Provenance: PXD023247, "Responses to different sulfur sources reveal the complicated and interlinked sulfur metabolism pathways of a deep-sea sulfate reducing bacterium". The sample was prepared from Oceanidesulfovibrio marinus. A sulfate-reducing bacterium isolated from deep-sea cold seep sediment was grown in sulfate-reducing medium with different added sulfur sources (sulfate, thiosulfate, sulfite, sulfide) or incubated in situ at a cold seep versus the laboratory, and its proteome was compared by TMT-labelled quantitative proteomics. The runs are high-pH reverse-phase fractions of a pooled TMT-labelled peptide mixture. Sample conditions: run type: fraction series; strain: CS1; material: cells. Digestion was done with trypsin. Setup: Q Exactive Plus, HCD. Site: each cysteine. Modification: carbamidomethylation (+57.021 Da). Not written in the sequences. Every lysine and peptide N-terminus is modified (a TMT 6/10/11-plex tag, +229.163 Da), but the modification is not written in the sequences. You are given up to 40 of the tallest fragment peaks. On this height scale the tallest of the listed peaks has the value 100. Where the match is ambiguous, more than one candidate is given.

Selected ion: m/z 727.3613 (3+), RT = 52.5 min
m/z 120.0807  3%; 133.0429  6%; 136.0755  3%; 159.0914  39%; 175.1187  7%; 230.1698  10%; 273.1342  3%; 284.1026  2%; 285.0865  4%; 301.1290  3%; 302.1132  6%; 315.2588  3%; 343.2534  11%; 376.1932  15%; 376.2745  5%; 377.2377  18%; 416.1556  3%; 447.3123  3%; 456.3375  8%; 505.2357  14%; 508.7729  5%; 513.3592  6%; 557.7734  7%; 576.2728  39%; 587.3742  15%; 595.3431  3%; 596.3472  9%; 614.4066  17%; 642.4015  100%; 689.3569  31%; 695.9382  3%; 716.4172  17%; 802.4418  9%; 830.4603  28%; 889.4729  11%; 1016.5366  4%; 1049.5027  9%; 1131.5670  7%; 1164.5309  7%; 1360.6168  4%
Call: FPLENWDCSLIAESNR [high]
Calculated mass: 2179.0571 Da
Bonds covered: 13 of 15
Observed mass: 2179.062 Da
Fragment matches: 120.0807: F immonium, 133.0429: C(cam) immonium, 159.0914: W immonium, 175.1187: y1+, 230.1698: cleaved tag, 273.1342: int(NW-CO), 301.1290: int(NW), 302.1132: int(WD), 376.1932: y3+, 377.2377: b1+, 416.1556: int(NWD), 505.2357: y4+, 576.2728: y5+, 587.3742: b3+, 689.3569: y6+, 716.4172: b4+, 802.4418: y7+, 830.4603: b5+, 889.4729: y8+, 1016.5366: b6+, 1049.5027: y9+, 1131.5670: b7+, 1164.5309: y10+, 1360.6168: b9-H2O+